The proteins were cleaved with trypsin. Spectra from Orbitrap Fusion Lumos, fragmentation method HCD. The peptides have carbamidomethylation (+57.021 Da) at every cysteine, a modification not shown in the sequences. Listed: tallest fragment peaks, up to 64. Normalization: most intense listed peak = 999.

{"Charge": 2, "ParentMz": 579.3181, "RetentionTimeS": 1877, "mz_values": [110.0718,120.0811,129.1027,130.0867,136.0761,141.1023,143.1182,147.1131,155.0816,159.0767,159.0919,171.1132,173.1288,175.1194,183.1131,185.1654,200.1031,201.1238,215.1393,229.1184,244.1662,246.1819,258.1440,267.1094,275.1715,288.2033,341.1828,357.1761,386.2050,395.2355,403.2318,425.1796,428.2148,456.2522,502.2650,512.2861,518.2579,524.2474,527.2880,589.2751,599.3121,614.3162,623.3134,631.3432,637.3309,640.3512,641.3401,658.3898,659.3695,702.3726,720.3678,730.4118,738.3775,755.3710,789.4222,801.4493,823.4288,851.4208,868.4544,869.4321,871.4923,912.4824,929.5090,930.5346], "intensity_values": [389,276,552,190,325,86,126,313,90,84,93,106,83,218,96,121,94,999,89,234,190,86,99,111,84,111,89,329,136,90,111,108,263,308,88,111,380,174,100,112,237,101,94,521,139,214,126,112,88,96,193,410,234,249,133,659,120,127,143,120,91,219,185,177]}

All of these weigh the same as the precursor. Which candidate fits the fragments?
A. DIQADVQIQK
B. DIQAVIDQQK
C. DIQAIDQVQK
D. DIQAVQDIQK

Choice B, DIQAVIDQQK. In terms of matched b and y ions, the counts are 8 for A, 12 for B, 8 for C and 10 for D.

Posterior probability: 0.90
Ion assignments:
- y1-H2O, 129.1027
- y1-NH3, 130.0867
- int(AV-CO), 143.1182
- y1, 147.1131
- int(AV), 171.1132
- int(QA), 200.1031
- a2, 201.1238
- b2, 229.1184
- y2-NH3, 258.1440
- y2, 275.1715
- b3, 357.1761
- y3-NH3, 386.2050
- y3, 403.2318
- b4, 428.2148
- y8-H2O++, 456.2522
- y4, 518.2579
- b5, 527.2880
- y5-NH3, 614.3162
- y5, 631.3432
- y6, 730.4118
- y7, 801.4493
- y8-NH3, 912.4824
- y8, 929.5090